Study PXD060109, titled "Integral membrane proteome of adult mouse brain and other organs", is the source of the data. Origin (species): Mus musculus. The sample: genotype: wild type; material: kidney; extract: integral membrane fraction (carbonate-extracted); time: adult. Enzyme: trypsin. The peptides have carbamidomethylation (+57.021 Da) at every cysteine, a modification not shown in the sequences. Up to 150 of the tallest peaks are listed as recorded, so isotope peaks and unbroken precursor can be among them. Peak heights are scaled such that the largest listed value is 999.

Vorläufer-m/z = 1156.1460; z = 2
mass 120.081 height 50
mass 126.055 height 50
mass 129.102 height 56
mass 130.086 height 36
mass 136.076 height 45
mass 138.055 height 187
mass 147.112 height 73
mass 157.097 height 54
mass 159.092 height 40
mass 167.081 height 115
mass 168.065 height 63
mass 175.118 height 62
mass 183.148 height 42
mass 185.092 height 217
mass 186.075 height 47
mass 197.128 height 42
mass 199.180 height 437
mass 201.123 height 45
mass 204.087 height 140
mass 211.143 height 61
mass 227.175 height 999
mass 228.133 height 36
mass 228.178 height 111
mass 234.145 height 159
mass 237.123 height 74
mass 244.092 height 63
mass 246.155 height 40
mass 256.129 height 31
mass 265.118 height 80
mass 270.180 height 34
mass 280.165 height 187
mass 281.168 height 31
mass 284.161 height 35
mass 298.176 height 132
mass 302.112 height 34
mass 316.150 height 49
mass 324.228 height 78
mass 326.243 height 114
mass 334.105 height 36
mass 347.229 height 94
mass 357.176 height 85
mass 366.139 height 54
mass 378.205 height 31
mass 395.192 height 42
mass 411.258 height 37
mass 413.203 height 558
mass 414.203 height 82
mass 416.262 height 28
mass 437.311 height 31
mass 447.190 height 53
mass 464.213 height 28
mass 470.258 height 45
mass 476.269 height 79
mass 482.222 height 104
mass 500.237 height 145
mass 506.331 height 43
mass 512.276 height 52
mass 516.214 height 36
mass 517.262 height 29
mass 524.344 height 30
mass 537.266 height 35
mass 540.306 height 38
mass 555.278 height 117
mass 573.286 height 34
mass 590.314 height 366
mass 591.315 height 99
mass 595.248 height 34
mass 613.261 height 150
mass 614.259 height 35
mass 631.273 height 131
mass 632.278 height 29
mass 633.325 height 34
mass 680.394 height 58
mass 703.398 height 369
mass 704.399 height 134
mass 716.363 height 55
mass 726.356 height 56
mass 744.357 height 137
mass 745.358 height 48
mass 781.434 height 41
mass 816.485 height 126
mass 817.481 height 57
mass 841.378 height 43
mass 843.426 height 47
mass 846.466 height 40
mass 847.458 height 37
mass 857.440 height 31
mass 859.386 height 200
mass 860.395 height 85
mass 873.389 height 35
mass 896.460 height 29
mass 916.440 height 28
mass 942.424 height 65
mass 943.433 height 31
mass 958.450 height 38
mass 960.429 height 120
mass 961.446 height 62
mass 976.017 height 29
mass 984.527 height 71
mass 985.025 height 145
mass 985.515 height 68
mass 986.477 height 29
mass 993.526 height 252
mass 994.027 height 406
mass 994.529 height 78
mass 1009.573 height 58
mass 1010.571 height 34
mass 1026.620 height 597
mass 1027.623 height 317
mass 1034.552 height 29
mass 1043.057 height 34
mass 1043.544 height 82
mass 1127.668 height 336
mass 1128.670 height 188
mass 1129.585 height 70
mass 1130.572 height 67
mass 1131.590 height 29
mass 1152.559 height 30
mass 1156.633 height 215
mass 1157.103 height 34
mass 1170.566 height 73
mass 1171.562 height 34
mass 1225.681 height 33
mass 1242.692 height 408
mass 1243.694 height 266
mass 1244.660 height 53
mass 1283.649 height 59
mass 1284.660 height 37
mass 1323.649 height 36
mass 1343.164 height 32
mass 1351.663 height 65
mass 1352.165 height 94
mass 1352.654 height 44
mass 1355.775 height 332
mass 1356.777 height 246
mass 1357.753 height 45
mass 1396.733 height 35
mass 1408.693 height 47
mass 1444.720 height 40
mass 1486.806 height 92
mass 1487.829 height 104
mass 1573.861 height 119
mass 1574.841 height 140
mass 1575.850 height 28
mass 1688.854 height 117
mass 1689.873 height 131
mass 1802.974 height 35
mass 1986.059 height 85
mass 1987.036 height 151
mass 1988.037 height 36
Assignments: 227.18 b2 | 1026.62 y9 | 413.20 int PSLD | 199.18 a2 | 1242.69 y11 | 994.03 y18^2+ isotope | 703.40 y6 | 590.31 y5 | 1127.67 y10 | 1355.78 y12 | 1027.62 y9 isotope | 1243.69 y11 isotope | 993.53 y18^2+ | 1356.78 y12 isotope | 185.09 int PS | 1128.67 y10 isotope | 280.17 int PSL-18 | 234.15 y2 | 985.03 y18-18^2+ isotope | 500.24 int PSLDS | 704.40 y6 isotope | 298.18 int PSL | 631.27 int PSLDSM | 816.49 y7 | 1573.86 y14 | 167.08 int PS-18 | 326.24 b3 | 228.18 b2 isotope | 591.32 y5 isotope | 347.23 y3 | 1486.81 y13 | 357.18 int INE | 1986.06 y18 | 414.20 int PSLD isotope | 476.27 y4 | 994.53 y18^2+ 2nd isotope | 324.23 int PLI | 147.11 y1 | 984.53 y18-18^2+ | 244.09 int NE | 211.14 int PL | 680.39 int PLIINE | 817.48 y7 isotope | 129.10 y1-18 | 157.10 int PS-28 | 447.19 int LDSM | 316.15 int SLD | 201.12 int SL | 470.26 int IINE | 183.15 int PL-28 | 197.13 int VP | 228.13 int IN | 130.09 y1-17 | 334.11 int DSM | 284.16 int VPS | 573.29 y5-17 | 1043.06 y19^2+ | 437.31 int PLII | 281.17 int PSL-18 isotope | 1034.55 y19-17^2+ | 632.28 int PSLDSM isotope
Matches:
- ILVPSLDSMLDTPLIINELSK (high)
Mods: none
Elemental formula: C104H179N23O33S
Calculated mass: 2310.2756 Da
Backbone bonds with an ion: 15 of 20
Protein: Phospholipid-transporting ATPase ABCA3 (Abca3, Q8R420)
Protein's organism: Mus musculus
Measured neutral mass: 2310.277 Da
Stretches of unproven order: P4-D7, P13-L14